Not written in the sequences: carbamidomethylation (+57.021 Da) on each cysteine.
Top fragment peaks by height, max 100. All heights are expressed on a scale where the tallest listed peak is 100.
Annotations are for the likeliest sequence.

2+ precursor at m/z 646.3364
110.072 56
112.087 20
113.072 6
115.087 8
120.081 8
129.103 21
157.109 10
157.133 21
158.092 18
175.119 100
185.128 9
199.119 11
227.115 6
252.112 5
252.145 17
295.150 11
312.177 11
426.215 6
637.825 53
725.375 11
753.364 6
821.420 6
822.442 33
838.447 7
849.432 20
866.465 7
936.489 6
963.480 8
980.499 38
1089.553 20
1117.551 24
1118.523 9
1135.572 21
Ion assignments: 110.072 = imm(H), 112.087 = imm(R-NH3), 120.081 = imm(F), 157.109 = y1-H2O, 158.092 = y1-NH3, 175.119 = y1, 227.115 = b2-NH3, 295.150 = y2-NH3, 312.177 = y2, 426.215 = y3, 637.825 = precursor-NH3^2+, 725.375 = a6, 753.364 = b6, 849.432 = y6, 866.465 = b7, 963.480 = b8-NH3, 980.499 = b8, 1089.553 = a9, 1117.551 = b9, 1118.523 = y9-NH3, 1135.572 = y9
Suggested sequence: RSAQYFINHR
Probability correct: 99%
Mods: none
Matched intensity: 75%
Bonds covered: 6 of 9
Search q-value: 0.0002
Measured neutral mass: 1290.658 Da

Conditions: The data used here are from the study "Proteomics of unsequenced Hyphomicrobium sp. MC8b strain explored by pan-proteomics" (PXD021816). Organism of origin: Hyphomicrobium sp. MC8b. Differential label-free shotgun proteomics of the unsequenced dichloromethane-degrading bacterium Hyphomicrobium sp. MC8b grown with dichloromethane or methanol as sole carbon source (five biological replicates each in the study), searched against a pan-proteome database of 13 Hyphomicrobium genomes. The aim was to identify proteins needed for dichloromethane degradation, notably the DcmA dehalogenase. Sample details: strain: MC8b; material: cells; medium: mineral minimal medium; time: exponential phase; genome: PRJEB40967. Enzyme: trypsin. The instrument in this experiment was Q Exactive HF.